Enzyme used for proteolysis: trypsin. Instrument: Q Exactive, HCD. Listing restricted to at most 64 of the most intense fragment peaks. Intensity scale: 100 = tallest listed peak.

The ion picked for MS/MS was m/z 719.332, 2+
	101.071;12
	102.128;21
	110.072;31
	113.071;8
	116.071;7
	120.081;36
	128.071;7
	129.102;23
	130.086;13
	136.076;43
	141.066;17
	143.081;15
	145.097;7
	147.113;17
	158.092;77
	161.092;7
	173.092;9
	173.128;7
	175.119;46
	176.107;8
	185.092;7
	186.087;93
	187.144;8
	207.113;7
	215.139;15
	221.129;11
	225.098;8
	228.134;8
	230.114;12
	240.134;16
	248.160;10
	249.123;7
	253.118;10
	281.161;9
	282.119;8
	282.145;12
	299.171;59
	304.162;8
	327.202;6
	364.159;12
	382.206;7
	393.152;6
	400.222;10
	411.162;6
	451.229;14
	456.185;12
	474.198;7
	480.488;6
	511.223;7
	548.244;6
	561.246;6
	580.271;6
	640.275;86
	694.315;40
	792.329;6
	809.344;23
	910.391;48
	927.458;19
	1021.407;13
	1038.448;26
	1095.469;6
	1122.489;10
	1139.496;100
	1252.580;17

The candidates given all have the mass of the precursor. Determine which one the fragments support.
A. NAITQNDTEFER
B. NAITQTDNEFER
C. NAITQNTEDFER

Answer: B, NAITQTDNEFER.

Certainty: 0.99
Peaks accounted for: {"101.071": "immonium Q", "120.081": "immonium F", "158.092": "a2", "175.119": "y1", "186.087": "b2", "187.144": "internal IT-CO", "215.139": "internal IT", "230.114": "internal TQ", "281.161": "b3-H2O", "282.145": "b3-NH3", "299.171": "b3", "304.162": "y2", "382.206": "b4-H2O", "400.222": "b4", "451.229": "y3", "561.246": "y9-H2O++", "580.271": "y4", "694.315": "y5", "809.344": "y6", "910.391": "y7", "1038.448": "y8", "1139.496": "y9", "1252.580": "y10"}